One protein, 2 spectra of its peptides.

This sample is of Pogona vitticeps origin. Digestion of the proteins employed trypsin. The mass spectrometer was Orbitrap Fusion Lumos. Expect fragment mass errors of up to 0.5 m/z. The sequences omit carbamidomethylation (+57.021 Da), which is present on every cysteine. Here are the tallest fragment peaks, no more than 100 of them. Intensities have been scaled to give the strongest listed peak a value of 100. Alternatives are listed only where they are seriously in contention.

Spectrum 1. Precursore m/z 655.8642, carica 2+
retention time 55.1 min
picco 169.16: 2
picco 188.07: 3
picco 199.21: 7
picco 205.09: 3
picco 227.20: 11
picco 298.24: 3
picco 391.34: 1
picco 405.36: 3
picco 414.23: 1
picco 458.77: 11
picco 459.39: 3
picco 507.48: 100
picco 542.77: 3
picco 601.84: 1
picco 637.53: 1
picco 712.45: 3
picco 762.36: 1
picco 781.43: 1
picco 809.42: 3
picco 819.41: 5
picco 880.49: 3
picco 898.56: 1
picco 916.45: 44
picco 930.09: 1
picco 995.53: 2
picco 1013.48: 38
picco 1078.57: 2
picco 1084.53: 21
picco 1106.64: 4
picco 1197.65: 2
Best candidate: ILAPPGGRSSGIW, probability 99%
Matched peaks: y10^2 (507.48), y9 (916.45), y10 (1013.48), y11 (1084.53), b2 (227.20), y9^2 (458.77), a2 (199.21), y8 (819.41), b12 (1106.64), b3 (298.24), y11^2 (542.77), y1 (205.09), y1-NH3 (188.07), y12 (1197.65), y10-H2O (995.53)

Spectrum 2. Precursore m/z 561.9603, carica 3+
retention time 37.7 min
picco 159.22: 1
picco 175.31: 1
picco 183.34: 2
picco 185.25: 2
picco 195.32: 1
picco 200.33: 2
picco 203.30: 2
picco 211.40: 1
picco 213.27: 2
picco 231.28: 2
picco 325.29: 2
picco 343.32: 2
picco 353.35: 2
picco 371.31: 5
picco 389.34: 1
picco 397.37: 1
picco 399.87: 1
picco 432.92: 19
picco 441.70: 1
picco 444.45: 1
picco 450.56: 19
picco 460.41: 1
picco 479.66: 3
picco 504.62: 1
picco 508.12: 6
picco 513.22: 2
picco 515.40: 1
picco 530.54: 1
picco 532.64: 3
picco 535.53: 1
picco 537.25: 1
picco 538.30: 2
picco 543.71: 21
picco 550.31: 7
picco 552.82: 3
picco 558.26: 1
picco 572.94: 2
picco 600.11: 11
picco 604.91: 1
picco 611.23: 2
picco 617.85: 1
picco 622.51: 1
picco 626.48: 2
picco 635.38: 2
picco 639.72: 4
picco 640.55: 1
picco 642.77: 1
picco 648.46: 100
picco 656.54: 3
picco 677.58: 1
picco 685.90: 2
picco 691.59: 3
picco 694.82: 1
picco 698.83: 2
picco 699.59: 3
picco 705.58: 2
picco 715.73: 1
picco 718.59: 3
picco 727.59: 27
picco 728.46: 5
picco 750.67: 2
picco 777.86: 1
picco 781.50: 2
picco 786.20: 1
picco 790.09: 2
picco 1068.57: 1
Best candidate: ETGTPLADTPTRPATR, probability 99%
Matched peaks: y12^2 (648.46), y14^2 (727.59), y10^2 (543.71), y8^2 (450.56), y12^3 (432.92), y11^2 or y5 (600.11), y9^2 (508.12), y14-H2O^2 (718.59)

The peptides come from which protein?
Dihydropyrimidinase-related protein 5 isoform X1 (DPYSL5, A0ABM5F8S4).

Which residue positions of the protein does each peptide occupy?
ETGTPLADTPTRPATR (510-525), ILAPPGGRSSGIW (556-568).

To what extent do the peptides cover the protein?
Coverage by residue: 29 of 568 (5%).